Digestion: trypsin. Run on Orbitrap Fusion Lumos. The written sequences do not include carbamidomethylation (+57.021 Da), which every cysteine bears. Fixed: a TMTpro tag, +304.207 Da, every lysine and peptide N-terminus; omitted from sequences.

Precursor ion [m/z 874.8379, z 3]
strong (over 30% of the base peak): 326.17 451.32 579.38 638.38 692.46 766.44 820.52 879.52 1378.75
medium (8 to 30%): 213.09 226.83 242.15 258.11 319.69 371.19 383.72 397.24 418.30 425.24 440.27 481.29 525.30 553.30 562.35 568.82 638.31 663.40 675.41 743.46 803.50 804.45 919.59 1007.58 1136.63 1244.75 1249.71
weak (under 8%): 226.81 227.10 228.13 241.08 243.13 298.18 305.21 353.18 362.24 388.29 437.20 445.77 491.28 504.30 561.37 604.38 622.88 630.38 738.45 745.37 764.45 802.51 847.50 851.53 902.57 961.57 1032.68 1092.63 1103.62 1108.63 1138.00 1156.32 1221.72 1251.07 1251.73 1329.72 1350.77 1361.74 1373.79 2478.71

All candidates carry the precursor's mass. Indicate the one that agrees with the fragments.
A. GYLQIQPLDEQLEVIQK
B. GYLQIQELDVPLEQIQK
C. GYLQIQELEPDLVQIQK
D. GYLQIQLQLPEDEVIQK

C, that is, GYLQIQELEPDLVQIQK.

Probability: 0.99
Explained peaks:
  213.09 internal PD
  227.10 internal EP
  228.13 internal VQ
  242.15 internal LQ
  243.13 internal EL
  258.11 internal QE
  305.21 cleaved tag
  326.17 internal PDL
  353.18 internal IQE-H2O
  362.24 b1
  371.19 internal IQE
  425.24 internal PDLV
  451.32 y1
  525.30 b2
  553.30 internal PDLVQ
  561.37 y2-H2O
  562.35 y2-NH3
  579.38 y2
  622.88 y8^2
  638.38 b3
  692.46 y3
  738.45 a4
  766.44 b4
  802.51 y4-H2O
  803.50 y4-NH3
  820.52 y4
  851.53 a5
  879.52 b5
  902.57 y5-NH3
  919.59 y5
  1007.58 b6
  1032.68 y6
  1108.63 a7
  1136.63 b7
  1221.72 a8
  1244.75 y8
  1249.71 b8
  1373.79 y9
  1378.75 b9